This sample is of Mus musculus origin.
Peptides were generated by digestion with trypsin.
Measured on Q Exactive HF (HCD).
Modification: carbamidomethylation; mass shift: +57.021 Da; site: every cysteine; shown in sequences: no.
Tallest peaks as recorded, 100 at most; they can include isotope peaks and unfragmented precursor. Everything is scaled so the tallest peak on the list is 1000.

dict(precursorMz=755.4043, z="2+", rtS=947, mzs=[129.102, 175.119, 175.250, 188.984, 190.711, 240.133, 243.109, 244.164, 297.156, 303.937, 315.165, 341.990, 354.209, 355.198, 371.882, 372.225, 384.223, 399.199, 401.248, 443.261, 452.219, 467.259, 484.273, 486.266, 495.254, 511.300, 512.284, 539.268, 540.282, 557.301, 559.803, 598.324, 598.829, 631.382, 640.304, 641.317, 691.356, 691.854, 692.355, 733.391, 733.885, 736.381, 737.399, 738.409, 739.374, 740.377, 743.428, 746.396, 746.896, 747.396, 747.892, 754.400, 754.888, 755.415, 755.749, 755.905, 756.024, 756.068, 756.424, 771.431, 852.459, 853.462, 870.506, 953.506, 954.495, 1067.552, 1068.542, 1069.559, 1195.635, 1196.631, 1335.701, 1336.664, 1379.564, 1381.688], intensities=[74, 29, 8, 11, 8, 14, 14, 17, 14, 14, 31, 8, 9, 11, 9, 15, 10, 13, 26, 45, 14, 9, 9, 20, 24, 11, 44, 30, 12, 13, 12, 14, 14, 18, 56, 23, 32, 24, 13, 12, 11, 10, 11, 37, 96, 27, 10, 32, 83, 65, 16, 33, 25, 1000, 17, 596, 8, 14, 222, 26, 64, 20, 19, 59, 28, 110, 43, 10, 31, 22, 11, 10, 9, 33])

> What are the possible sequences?
KGEKNTIVTSYNR
Posterior probability: 0.99

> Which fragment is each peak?
175.12  y1
452.22  y3
640.30  y5
739.37  y6
852.46  y7
953.51  y8
1067.55  y9
1195.64  y10
598.32  y10(2+)
1381.69  y12
691.36  y12(2+)
315.17  b3
443.26  b4
557.30  b5
771.43  b7
870.51  b8
1335.70  b12
297.16  b3-18
540.28  b5-17
641.32  b6-17
746.40  precursor-18(2+)
746.90  precursor-17(2+)
598.83  y10(2+) iso1
691.85  y12(2+) iso1
692.36  y12(2+) iso2
740.38  y6 iso1
747.40  precursor-17(2+) iso1
747.89  precursor-17(2+) iso2
853.46  y7 iso1
1196.63  y10 iso1

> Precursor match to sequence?
The error is -0.4 ppm relative to the theoretical m/z of 755.4046.

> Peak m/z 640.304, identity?
It is y5 at m/z 640.304: the last 5 residues (TSYNR), charge 1+.